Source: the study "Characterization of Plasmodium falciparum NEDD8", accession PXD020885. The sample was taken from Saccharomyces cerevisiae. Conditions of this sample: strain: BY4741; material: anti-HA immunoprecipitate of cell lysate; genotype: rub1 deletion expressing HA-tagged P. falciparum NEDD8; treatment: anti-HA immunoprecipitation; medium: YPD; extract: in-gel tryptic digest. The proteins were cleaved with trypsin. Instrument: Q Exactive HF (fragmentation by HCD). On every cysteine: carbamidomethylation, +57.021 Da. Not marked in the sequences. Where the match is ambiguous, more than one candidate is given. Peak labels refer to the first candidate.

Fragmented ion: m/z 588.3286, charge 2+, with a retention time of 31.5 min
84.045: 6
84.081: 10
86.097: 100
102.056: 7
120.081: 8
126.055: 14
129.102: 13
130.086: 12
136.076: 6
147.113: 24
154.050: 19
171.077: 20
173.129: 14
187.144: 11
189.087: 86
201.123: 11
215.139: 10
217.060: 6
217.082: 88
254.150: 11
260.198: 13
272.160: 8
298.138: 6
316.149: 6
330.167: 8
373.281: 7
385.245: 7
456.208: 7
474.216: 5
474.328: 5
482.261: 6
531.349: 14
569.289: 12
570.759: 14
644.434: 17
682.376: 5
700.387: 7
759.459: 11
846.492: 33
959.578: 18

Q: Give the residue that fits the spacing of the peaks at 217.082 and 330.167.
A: The two peaks differ by 113.085; this matches leucine or isoleucine (L/I), residue mass 113.084.

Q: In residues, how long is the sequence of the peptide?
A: A total of 11 residues.

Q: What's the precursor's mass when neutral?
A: Neutral mass: 1174.643 Da; formula: (m/z − 1.00728) × 2.

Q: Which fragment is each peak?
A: 147.113 -> y1 +K, 260.198 -> y2 +I, 373.281 -> y3 +L, 474.328 -> y4 +T, 531.349 -> y5 +G, 644.434 -> y6 +L, 759.459 -> y7 +D, 846.492 -> y8 +S, 959.578 -> y9 +L, 217.082 -> b2 +SE, 330.167 -> b3 +L, 129.102 -> y1-18, 130.086 -> y1-17, 189.087 -> a2, 173.129 -> LS-28 internal, 187.144 -> TL-28 internal, 201.123 -> LS internal, 215.139 -> TL internal, 254.150 -> LGT-18 internal, 272.160 -> LGT internal, 298.138 -> LSD-18 internal, 316.149 -> LSD internal, 385.245 -> LGTL internal, 84.045 -> E-18 immonium, 84.081 -> K-17 immonium, 86.097 -> L/I immonium, 102.056 -> E immonium

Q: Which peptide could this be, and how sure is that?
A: SELSDLGTLIK, probability 0.99